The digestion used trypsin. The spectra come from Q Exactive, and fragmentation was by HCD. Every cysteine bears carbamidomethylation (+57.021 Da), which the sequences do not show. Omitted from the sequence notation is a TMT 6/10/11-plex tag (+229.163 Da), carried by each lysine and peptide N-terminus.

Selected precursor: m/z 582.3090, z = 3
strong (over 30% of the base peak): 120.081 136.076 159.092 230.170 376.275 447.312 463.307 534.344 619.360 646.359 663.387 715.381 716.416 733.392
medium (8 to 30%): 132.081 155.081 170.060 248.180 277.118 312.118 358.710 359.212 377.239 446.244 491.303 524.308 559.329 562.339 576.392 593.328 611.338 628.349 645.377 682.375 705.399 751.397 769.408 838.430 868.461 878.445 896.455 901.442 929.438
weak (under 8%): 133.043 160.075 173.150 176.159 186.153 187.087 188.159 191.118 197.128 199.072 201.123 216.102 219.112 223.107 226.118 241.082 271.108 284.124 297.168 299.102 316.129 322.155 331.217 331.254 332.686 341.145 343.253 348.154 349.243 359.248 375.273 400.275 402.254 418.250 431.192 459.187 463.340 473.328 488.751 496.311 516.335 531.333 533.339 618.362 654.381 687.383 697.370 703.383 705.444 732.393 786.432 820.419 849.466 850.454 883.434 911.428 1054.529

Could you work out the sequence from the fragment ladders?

Charge 3+ and m/z 582.3090 put the neutral mass of the precursor at 1743.905 Da.

y-ion ladder, read starting at the C-terminus, from H2O plus a proton (19.018):
y1 376.275: +357.257 = K(+229.16)
y2 447.312: +71.037 = A
y3 534.344: +87.032 = S
y4 663.387: +129.043 = E
y5 849.466: +186.079 = W
Taking the last y ion from MH+ leaves 895.45 = a stretch that the mass alone does not identify

Starting from a proton (1.007), the b series reads from the N-terminus:
b1 359.212: +358.205 = E with the terminal +229.16
b2 446.244: +87.032 = S
b3 559.329: +113.085 = L/I
b4 646.359: +87.030 = S
b5 733.392: +87.033 = S
b6 896.455: +163.063 = Y

The spectrum matches ESLSSYWESAK, whose calculated mass is 1743.909 Da. Telling L from I takes more than these masses.

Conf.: very strong
Peak identities:
mz,ion
376.275,y1
159.092,Imm-W
534.344,y3
230.170,whole tag
733.392,b5
715.381,b5-H2O
663.387,y4
136.076,Imm-Y
447.312,y2
646.359,b4
896.455,b6
868.461,a6
446.244,b2
359.212,b1
878.445,b6-H2O
559.329,b3
645.377,y4-H2O
705.399,a5
628.349,b4-H2O
849.466,y5
531.333,a3
618.362,a4
331.217,a1
316.129,internal WE
359.248,y1-NH3
516.335,y3-H2O
418.250,a2
201.123,internal SL